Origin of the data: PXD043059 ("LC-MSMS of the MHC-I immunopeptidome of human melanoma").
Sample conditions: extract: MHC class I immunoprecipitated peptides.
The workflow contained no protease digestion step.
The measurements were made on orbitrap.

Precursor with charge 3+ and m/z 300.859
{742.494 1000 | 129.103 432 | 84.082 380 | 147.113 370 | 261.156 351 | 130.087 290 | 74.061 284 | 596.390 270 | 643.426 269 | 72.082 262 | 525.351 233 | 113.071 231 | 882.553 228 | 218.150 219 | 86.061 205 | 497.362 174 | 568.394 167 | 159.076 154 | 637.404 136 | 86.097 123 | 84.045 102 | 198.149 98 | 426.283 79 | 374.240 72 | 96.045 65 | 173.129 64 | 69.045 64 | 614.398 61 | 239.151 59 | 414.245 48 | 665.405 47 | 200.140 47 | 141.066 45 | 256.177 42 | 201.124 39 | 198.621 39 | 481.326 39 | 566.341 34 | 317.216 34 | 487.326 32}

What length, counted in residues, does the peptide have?
9 amino acid residues.

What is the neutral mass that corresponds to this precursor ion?
The value is 899.555 Da, the product of (m/z − 1.00728) and 3.

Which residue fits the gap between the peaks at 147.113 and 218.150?
Spacing 71.037 -> alanine (A), residue mass 71.037.

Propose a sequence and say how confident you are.
GTVRIGVAK
ID confidence: 99%

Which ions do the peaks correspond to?
742.494 y7, 129.103 y1-18, 84.082 immonium K-17, 147.113 y1, 130.087 y1-17, 74.061 y1^2, 643.426 y6, 72.082 immonium V, 218.150 y2, 159.076 b2, 86.097 immonium L/I, 426.283 VRIG internal, 374.240 y4, 414.245 b4, 665.405 b7-18, 200.140 y2-18, 141.066 b2-18, 256.177 VR internal, 201.124 y2-17, 198.621 b4-18^2, 566.341 b6-18, 317.216 y3, 487.326 y5

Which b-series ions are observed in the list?
b2 and b4.